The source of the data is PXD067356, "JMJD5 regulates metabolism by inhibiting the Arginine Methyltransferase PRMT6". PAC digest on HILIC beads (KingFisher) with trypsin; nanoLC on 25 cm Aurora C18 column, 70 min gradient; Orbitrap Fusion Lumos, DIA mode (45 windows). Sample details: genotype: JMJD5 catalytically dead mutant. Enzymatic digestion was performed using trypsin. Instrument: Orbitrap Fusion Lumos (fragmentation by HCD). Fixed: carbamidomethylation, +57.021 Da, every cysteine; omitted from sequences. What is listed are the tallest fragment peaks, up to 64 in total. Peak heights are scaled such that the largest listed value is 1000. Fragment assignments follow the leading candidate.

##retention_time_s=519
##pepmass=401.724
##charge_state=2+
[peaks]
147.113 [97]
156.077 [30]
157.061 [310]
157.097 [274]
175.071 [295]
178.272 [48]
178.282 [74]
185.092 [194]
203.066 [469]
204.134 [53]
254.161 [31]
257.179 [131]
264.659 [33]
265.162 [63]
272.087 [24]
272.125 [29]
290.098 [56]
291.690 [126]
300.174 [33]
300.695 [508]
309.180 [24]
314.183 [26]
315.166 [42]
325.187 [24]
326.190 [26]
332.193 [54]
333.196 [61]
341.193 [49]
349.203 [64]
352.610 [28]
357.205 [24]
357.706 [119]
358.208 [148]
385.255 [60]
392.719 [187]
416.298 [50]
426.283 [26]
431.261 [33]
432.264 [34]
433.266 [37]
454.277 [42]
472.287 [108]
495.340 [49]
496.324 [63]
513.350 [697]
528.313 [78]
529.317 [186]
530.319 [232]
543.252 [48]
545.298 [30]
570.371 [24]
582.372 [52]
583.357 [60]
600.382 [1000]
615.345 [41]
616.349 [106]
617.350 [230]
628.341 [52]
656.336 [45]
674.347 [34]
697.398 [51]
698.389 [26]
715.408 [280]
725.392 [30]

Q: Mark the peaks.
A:
y1+	147.11
int SP-CO	157.10
a2+	175.07
int SP	185.09
b2+	203.07
int PR	254.16
y4++	257.18
b3-H2O+	272.09
b3+	290.10
y5-H2O++	291.69
y5++	300.70
int SPR	341.19
y6-H2O++	349.20
y6++	358.21
p-H2O++	392.72
y3+	416.30
int SPRL	454.28
y4-H2O+	495.34
y4-NH3+	496.32
y4+	513.35
b5+	543.25
y5-H2O+	582.37
y5-NH3+	583.36
y5+	600.38
a6+	628.34
b6+	656.34
y6-H2O+	697.40
y6-NH3+	698.39
y6+	715.41

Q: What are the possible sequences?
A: SDSPRLK [high]